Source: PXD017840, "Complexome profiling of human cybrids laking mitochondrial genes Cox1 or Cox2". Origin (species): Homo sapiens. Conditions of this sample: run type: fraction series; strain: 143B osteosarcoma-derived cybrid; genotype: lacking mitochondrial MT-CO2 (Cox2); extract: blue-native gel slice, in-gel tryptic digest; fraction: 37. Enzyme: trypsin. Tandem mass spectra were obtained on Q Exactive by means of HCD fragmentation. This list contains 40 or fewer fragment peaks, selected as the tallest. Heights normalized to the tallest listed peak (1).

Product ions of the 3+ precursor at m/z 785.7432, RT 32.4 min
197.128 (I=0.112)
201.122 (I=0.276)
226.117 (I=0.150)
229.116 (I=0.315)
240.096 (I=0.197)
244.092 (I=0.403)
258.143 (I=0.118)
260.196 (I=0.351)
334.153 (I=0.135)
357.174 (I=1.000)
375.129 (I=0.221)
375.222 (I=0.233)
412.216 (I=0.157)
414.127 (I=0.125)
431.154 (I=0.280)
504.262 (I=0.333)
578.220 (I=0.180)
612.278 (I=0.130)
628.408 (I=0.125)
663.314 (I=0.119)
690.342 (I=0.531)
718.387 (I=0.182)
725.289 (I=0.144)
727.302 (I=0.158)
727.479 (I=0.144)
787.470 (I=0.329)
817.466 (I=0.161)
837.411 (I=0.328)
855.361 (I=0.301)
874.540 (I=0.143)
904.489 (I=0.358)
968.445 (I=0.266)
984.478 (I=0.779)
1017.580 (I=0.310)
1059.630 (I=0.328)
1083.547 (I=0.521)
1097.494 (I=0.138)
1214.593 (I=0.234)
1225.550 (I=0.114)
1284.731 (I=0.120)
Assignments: 718.387 -> y_6; 817.466 -> y_7 +V; 904.489 -> y_8 +S; 1017.580 -> y_9 +L; 612.278 -> b_5; 727.302 -> b_6 +D; 855.361 -> b_7 +Q; 968.445 -> b_8 +L; 1097.494 -> b_9 +E; 1225.550 -> b_10 +Q; 258.143 -> y_2-H2O; 357.174 -> DQL internal
Call: LHDM[+15.9949]VDQLEQILSVSELLEK (prob. 99%)
Mods: oxidation on M4; Molecular formula: C102H171N25O36S; Mass error: +1.6 ppm; Cleavages seen: 10 of 19; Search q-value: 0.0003; Source protein: NBAS subunit of NRZ tethering complex (NBAS, A2RRP1); Residues: 1033-1052; Order taken from the database: L1-V5, S15-K20